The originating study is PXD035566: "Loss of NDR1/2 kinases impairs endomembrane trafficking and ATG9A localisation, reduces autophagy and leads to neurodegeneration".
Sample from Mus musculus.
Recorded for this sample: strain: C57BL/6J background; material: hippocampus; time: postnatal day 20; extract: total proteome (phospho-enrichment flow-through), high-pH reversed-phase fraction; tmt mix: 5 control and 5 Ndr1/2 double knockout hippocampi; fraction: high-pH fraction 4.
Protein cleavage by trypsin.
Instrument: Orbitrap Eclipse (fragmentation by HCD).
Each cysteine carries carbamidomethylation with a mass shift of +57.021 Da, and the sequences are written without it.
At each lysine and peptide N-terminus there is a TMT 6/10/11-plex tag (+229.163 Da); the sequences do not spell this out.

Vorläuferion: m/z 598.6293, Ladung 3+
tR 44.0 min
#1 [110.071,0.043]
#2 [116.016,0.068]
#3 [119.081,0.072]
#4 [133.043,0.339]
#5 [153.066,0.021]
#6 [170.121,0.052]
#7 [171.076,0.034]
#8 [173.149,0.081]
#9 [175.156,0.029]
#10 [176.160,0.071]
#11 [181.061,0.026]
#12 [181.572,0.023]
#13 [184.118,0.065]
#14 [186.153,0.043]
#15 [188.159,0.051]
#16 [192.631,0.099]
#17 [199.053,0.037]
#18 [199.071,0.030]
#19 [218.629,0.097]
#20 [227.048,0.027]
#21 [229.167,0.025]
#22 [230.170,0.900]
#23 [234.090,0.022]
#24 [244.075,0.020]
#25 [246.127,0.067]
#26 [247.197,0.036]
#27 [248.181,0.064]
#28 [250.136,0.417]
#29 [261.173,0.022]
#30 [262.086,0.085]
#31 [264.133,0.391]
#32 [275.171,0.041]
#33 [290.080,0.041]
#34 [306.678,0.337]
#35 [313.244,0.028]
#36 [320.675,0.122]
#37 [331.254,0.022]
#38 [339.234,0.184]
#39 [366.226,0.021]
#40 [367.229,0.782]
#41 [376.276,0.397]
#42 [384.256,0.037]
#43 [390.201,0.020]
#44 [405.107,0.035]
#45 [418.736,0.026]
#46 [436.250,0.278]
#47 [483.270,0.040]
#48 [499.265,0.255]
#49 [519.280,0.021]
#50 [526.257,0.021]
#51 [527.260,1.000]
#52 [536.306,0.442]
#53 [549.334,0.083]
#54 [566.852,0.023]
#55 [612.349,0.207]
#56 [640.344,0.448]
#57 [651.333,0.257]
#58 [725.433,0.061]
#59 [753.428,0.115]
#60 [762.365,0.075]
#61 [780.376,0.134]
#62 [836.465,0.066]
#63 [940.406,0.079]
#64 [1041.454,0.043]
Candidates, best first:
1. HCLLTCEDCK, probability 99%
Modifications: only the fixed ones | Molecular formula: C68[13C]8H126N18[15N]2O23S3 | Matched intensity: 73% | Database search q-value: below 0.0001 | Protein: OCIA domain-containing protein 2 (Ociad2, Q9D8W7) | Protein's organism: Mus musculus | Residues the ladder does not order: none
Identified fragments:
#1 [110.071,0.043] (Imm-H)
#2 [116.016,0.068] (?)
#3 [119.081,0.072] (?)
#4 [133.043,0.339] (Imm-C(cam))
#5 [153.066,0.021] (?)
#6 [170.121,0.052] (?)
#7 [171.076,0.034] (?)
#8 [173.149,0.081] (?)
#9 [175.156,0.029] (?)
#10 [176.160,0.071] (?)
#11 [181.061,0.026] (?)
#12 [181.572,0.023] (?)
#13 [184.118,0.065] (b1++)
#14 [186.153,0.043] (?)
#15 [188.159,0.051] (?)
#16 [192.631,0.099] (?)
#17 [199.053,0.037] (?)
#18 [199.071,0.030] (?)
#19 [218.629,0.097] (?)
#20 [227.048,0.027] (?)
#21 [229.167,0.025] (?)
#22 [230.170,0.900] (whole tag)
#23 [234.090,0.022] (internal-TC-CO)
#24 [244.075,0.020] (internal-TC-H2O)
#25 [246.127,0.067] (?)
#26 [247.197,0.036] (?)
#27 [248.181,0.064] (?)
#28 [250.136,0.417] (?)
#29 [261.173,0.022] (?)
#30 [262.086,0.085] (internal-TC)
#31 [264.133,0.391] (b2++)
#32 [275.171,0.041] (?)
#33 [290.080,0.041] (internal-CE)
#34 [306.678,0.337] (?)
#35 [313.244,0.028] (?)
#36 [320.675,0.122] (b3++)
#37 [331.254,0.022] (?)
#38 [339.234,0.184] (a1+)
#39 [366.226,0.021] (?)
#40 [367.229,0.782] (b1+)
#41 [376.276,0.397] (y1+)
#42 [384.256,0.037] (?)
#43 [390.201,0.020] (?)
#44 [405.107,0.035] (internal-CED)
#45 [418.736,0.026] (b5-H2O++)
#46 [436.250,0.278] (?)
#47 [483.270,0.040] (?)
#48 [499.265,0.255] (a2+)
#49 [519.280,0.021] (y2-NH3+)
#50 [526.257,0.021] (?)
#51 [527.260,1.000] (b2+)
#52 [536.306,0.442] (y2+)
#53 [549.334,0.083] (?)
#54 [566.852,0.023] (?)
#55 [612.349,0.207] (a3+)
#56 [640.344,0.448] (b3+)
#57 [651.333,0.257] (y3+)
#58 [725.433,0.061] (a4+)
#59 [753.428,0.115] (b4+)
#60 [762.365,0.075] (y4-H2O+)
#61 [780.376,0.134] (y4+)
#62 [836.465,0.066] (b5-H2O+)
#63 [940.406,0.079] (y5+)
#64 [1041.454,0.043] (y6+)